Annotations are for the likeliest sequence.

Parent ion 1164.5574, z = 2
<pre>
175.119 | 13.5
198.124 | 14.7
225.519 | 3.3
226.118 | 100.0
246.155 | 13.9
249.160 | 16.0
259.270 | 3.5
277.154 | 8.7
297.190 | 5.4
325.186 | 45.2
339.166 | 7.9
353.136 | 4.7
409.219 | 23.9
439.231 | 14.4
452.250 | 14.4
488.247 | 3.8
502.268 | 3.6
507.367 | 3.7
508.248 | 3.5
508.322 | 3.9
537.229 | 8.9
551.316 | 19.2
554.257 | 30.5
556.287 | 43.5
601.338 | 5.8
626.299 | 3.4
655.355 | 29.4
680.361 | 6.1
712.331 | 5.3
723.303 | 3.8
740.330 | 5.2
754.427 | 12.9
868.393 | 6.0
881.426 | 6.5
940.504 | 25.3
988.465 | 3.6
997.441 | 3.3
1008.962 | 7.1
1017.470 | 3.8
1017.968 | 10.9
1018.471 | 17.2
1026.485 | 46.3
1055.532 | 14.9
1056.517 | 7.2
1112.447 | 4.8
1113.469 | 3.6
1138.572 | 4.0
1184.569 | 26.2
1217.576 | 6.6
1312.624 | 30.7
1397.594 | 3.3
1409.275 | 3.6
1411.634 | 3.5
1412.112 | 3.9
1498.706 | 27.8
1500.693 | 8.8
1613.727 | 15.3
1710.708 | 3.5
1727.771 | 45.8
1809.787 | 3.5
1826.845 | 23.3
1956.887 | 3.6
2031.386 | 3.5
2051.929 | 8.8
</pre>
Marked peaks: y1 = 175.119 | y2 = 246.155 | y3 = 409.219 | y4 = 556.287 | y5 = 655.355 | y6 = 754.427 | y7 = 940.504 | y8 = 1055.532 | y9 = 1184.569 | y10 = 1312.624 | y11 = 1498.706 | y12 = 1613.727 | y13 = 1727.771 | y14 = 1826.845 | y16 = 2051.929 | y16++ = 1026.485 | b2 = 277.154 | b4 = 502.268 | b5 = 601.338 | y16-H2O++ = 1017.470 | y16-NH3++ = 1017.968 | a2 = 249.160 | int PQ-CO = 198.124 | int PQ = 226.118 | int PQV = 325.186 | int PQVN = 439.231 | int PQVND = 554.257 | int PQVNDW = 740.330 | y16-NH3++ isotope = 1018.471
Plausible peptides:
1. YLPQVNDWQEDWVVFYAR (high, 99%)
Theoretical neutral mass: 2327.1011 Da | Precursor error: -0.4 ppm | Peptide ends: one end was not made by the enzyme | Stretches of unproven order: Y1-L2, P3-Q4

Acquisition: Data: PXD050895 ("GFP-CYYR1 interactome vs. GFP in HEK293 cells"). The biological material was derived from Homo sapiens. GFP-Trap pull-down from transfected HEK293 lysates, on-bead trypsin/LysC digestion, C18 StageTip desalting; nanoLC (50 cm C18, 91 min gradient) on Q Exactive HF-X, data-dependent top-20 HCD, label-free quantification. Recorded for this sample: strain: HEK293; material: cell lysate; extract: GFP-Trap affinity pull-down. Cleaved with trypsin. Acquired on Q Exactive HF-X with HCD.